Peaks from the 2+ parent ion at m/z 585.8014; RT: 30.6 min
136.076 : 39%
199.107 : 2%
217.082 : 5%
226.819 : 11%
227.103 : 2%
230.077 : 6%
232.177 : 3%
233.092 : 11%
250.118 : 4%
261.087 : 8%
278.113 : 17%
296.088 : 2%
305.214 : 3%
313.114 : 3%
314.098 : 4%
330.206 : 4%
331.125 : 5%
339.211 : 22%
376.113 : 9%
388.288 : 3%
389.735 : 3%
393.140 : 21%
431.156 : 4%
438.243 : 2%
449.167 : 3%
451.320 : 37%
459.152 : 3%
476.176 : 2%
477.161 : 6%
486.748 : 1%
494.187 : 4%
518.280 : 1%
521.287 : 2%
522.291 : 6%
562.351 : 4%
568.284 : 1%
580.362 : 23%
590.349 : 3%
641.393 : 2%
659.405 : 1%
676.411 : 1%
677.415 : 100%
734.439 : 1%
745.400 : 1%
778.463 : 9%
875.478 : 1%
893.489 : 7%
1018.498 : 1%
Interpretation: YNDTPEK(tmtpro) (99%)
PTMs: a TMTpro tag on K7; Elemental formula: C45[13C]7H80N10[15N]2O18; Share of listed intensity explained: 78%; Bonds covered: 5 of 6; Residues the ladder does not order: Y1-N2
Ions assigned:
m/z 677.415: y3
m/z 136.076: immonium Y
m/z 451.320: y1
m/z 580.362: y2
m/z 393.140: b3
m/z 278.113: b2
m/z 778.463: y4
m/z 376.113: b3-NH3
m/z 261.087: b2-NH3
m/z 893.489: y5
m/z 477.161: b4-NH3
m/z 230.077: ND internal
m/z 331.125: NDT internal
m/z 217.082: DT internal
m/z 562.351: y2-H2O
m/z 250.118: a2
m/z 494.187: b4
m/z 305.214: whole tag
m/z 313.114: NDT-H2O internal
m/z 389.735: y4++
m/z 199.107: TP internal
m/z 476.176: b4-H2O
m/z 227.103: PE internal
m/z 438.243: y5-H2O++
m/z 659.405: y3-H2O
m/z 875.478: y5-H2O

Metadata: The sample was digested using trypsin. Mass spectrometer used: Orbitrap Fusion Lumos.